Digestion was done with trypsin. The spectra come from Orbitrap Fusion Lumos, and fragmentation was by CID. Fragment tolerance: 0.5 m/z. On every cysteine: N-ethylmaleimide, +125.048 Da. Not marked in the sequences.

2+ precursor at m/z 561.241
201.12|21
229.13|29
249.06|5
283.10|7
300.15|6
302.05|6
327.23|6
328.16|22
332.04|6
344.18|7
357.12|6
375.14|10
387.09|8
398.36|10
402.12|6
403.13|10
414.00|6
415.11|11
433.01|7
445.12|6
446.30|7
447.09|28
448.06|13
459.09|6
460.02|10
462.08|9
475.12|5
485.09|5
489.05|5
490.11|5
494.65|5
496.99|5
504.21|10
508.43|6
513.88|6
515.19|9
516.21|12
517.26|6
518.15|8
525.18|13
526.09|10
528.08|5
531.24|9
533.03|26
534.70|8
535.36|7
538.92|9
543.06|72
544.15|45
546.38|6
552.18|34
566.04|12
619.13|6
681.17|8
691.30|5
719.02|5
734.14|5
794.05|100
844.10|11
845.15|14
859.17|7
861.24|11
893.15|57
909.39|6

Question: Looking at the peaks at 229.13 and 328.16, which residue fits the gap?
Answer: Between the peaks lies a gap of 99.03, matching valine (V), for which the residue mass is 99.07.

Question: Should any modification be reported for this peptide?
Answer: No modifications to list.

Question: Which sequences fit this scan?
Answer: DLVCYCR 95%

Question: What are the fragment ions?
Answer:
  403.13 y2+
  566.04 y3+
  794.05 y4+
  893.15 y5+
  447.09 y5++
  229.13 b2+
  328.16 b3+
  201.12 a2+
  300.15 a3+
  552.18 precursor-H2O++

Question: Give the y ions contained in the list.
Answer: y2, y3, y4 and y5.

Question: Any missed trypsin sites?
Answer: No.

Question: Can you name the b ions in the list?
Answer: b2 and b3.